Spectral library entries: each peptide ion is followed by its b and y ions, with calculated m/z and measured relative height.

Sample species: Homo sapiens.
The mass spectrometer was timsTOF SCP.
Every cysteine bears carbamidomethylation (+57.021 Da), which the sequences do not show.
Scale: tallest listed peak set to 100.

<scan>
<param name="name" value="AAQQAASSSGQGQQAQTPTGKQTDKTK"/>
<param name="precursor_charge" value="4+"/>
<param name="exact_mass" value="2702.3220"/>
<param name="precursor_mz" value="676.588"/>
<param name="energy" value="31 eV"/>
<mz_values>271.140 399.199 470.236 503.780 541.273 628.305 666.859 715.337 720.389 766.407 802.369 848.484 858.947 987.449 995.003 1103.605</mz_values>
<intensity_values>77 43 66 9 73 37 42 33 40 45 82 22 100 12 38 27</intensity_values>
<assignment>"b3" "b4" "b5" "y9^2" "b6" "b7" "y12^2" "b8" "y6" "y14^2" "b9" "y7" "y16^2" "b11" "y19^2" "y10"</assignment>
</scan>

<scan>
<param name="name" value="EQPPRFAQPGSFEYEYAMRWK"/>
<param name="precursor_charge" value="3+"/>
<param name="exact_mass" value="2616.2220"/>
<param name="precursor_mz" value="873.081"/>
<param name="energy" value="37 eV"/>
<mz_values>489.293 691.371 854.434 954.479 983.477 1146.540 1180.568 1195.585</mz_values>
<intensity_values>22 35 41 9 100 66 58 23</intensity_values>
<assignment>"y3" "y5" "y6" "b8" "y7" "y8" "y19^2" "b11"</assignment>
</scan>

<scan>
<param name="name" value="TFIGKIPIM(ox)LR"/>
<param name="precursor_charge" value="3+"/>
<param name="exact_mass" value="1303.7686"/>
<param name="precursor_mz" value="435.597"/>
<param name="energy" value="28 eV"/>
<mz_values>249.123 288.203 435.238 435.776 645.375 758.459</mz_values>
<intensity_values>95 100 84 14 61 34</intensity_values>
<assignment>"b2" "y2" "y3" "b8^2" "y5" "y6"</assignment>
</scan>

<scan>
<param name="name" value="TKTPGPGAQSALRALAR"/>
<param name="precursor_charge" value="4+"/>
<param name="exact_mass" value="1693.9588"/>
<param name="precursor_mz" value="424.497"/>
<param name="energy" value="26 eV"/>
<mz_values>230.150 331.198 429.269 430.277 463.241 485.272 493.299 528.817 555.301 557.328 582.325 605.854 633.352 634.365 639.346 710.383 797.463 857.532</mz_values>
<intensity_values>48 41 68 17 23 33 100 24 56 90 39 5 33 33 40 32 6 34</intensity_values>
<assignment>"b2" "b3" "y8^2" "y4" "b10^2" "b5" "y9^2" "y10^2" "b12^2" "y11^2" "b6" "y12^2" "b13^2" "y13^2" "b7" "b8" "y16^2" "y8"</assignment>
</scan>

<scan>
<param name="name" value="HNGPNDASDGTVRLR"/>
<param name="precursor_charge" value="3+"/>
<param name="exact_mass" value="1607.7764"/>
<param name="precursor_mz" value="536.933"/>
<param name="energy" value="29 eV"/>
<mz_values>252.109 309.131 351.224 452.254 487.773 543.373 635.253 650.834 679.345 701.442 736.366 793.322 908.349 1089.565</mz_values>
<intensity_values>35 26 29 63 63 21 6 49 100 11 32 28 28 14</intensity_values>
<assignment>"b2" "b3" "y6^2" "y8^2" "y9^2" "y4" "b6" "y12^2" "y13^2" "y6" "y14^2" "b8" "b9" "y10"</assignment>
</scan>

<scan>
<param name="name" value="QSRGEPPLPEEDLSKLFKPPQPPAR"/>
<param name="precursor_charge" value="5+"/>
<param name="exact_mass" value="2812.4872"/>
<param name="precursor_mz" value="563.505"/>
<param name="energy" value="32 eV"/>
<mz_values>328.162 333.190 343.209 376.688 381.716 429.220 440.262 519.298 558.263 655.316 665.373 762.426 865.453 1150.673</mz_values>
<intensity_values>32 44 27 24 100 34 38 38 21 41 5 35 30 20</intensity_values>
<assignment>"b6^2" "y6^2" "y3" "b7^2" "y7^2" "b4" "y4" "y9^2" "b5" "b6" "y6" "y7" "b8" "y10"</assignment>
</scan>

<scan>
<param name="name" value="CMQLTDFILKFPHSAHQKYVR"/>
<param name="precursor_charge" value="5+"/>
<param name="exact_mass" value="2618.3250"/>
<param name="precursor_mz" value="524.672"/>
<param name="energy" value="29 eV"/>
<mz_values>292.078 415.735 420.137 437.251 451.254 494.770 533.221 563.299 565.346 611.826 685.360 693.404 747.878 749.296 749.407 805.949 830.463 862.491 901.500 988.532</mz_values>
<intensity_values>51 70 38 100 60 50 47 54 85 94 37 22 50 16 78 15 55 35 29 17</intensity_values>
<assignment>"b2" "y6^2" "b3" "y3" "y7^2" "y8^2" "b4" "y9^2" "y4" "y10^2" "y11^2" "y5" "b12^2" "b6" "y12^2" "y13^2" "y6" "y14^2" "y7" "y8"</assignment>
</scan>

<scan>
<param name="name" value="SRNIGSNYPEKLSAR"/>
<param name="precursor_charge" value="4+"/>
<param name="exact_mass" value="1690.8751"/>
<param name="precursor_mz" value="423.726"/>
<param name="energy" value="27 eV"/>
<mz_values>244.140 246.156 333.188 352.208 358.183 400.735 446.272 471.267 482.267 528.289 574.367 615.321 703.410 729.364 800.462 963.526</mz_values>
<intensity_values>76 55 48 57 42 61 69 31 47 20 94 67 84 59 100 43</intensity_values>
<assignment>"b2" "y2" "y3" "y6^2" "b3" "y7^2" "y4" "b4" "y8^2" "b5" "y5" "b6" "y6" "b7" "y7" "y8"</assignment>
</scan>

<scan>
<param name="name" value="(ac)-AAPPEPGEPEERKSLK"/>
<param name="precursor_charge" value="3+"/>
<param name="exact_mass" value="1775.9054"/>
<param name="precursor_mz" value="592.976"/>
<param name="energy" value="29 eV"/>
<mz_values>282.145 380.737 493.785 558.306 586.817 631.425 635.344 699.865 748.391 760.468 796.918 889.510 986.563 1115.605 1172.627</mz_values>
<intensity_values>25 43 91 38 39 26 100 31 50 30 25 20 23 20 21</intensity_values>
<assignment>"b3" "y6^2" "y8^2" "y9^2" "y10^2" "y5" "y11^2" "y12^2" "y13^2" "y6" "y14^2" "y7" "y8" "y9" "y10"</assignment>
</scan>

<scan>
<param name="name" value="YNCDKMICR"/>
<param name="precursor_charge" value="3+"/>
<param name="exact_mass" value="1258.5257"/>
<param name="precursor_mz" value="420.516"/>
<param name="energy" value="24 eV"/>
<mz_values>335.150 341.137 448.234 491.717 548.738 579.274 707.369 822.396</mz_values>
<intensity_values>72 47 100 46 73 89 49 28</intensity_values>
<assignment>"y2" "b5^2" "y3" "y7^2" "y8^2" "y4" "y5" "y6"</assignment>
</scan>

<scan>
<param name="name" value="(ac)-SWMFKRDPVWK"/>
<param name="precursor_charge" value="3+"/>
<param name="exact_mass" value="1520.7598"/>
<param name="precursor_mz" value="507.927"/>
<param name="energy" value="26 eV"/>
<mz_values>316.129 333.192 529.313 538.306 595.295 603.826 696.866</mz_values>
<intensity_values>35 65 55 71 100 91 53</intensity_values>
<assignment>"b2" "y2" "y4" "y8^2" "b9^2" "y9^2" "y10^2"</assignment>
</scan>

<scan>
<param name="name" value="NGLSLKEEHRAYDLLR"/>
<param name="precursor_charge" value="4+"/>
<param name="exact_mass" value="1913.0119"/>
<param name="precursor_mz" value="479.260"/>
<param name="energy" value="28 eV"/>
<mz_values>288.203 340.192 401.287 436.230 453.761 516.314 522.291 586.812 651.333 679.377 715.381 750.414 757.373 771.923 815.439</mz_values>
<intensity_values>15 35 75 24 67 17 31 37 71 12 100 27 18 23 31</intensity_values>
<assignment>"y2" "y5^2" "y3" "b8^2" "y7^2" "y4" "y8^2" "y9^2" "y10^2" "y5" "y11^2" "y6" "b13^2" "y12^2" "y13^2"</assignment>
</scan>

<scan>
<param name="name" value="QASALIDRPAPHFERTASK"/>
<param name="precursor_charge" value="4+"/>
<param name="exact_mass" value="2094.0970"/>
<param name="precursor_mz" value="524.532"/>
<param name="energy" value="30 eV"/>
<mz_values>419.725 488.254 536.780 562.331 584.340 691.373 756.389 767.394 812.931 838.442 869.473 904.992 1072.553</mz_values>
<intensity_values>63 100 56 66 42 73 58 33 50 49 84 20 14</intensity_values>
<assignment>"y7^2" "y8^2" "y9^2" "y5" "b6" "y6" "y13^2" "b14^2" "y14^2" "y7" "y15^2" "y16^2" "y9"</assignment>
</scan>